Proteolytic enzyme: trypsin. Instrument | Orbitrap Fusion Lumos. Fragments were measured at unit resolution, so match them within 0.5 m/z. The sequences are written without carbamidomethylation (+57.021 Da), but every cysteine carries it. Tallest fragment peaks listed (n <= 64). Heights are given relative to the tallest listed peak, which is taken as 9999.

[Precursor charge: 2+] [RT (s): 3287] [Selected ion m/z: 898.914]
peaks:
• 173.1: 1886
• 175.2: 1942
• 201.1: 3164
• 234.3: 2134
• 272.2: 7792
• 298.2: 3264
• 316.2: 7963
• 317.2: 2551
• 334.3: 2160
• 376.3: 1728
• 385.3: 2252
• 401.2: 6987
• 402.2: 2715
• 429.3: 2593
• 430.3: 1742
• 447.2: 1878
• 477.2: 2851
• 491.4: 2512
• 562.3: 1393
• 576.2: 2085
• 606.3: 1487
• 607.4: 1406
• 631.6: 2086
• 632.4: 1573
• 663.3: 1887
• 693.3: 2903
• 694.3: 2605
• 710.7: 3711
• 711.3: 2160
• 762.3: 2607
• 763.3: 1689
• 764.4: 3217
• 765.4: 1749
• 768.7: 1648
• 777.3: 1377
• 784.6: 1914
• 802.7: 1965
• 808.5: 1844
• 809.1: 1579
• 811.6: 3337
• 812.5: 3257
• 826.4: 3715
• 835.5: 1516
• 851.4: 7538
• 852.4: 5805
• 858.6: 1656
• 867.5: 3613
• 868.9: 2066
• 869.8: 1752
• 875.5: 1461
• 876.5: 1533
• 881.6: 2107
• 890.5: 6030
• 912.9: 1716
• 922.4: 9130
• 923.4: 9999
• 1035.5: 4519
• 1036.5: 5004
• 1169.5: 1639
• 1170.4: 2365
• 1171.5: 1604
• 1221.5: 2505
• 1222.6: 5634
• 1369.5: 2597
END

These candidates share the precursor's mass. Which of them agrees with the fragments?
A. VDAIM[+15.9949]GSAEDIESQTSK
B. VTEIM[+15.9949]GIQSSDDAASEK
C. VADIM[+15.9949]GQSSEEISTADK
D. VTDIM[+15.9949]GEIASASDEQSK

Select D (VTDIM[+15.9949]GEIASASDEQSK).

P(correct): 0.99
Ions assigned:
173.1: a2
201.1: b2
234.3: y2
298.2: b3-H2O
316.2: b3
401.2: a4
429.3: b4
491.4: y4
576.2: b5
606.3: y5
693.3: y6
762.3: b7
764.4: y7
765.4: y7 M+1
851.4: y8
875.5: b8
922.4: y9
1035.5: y10
1221.5: y12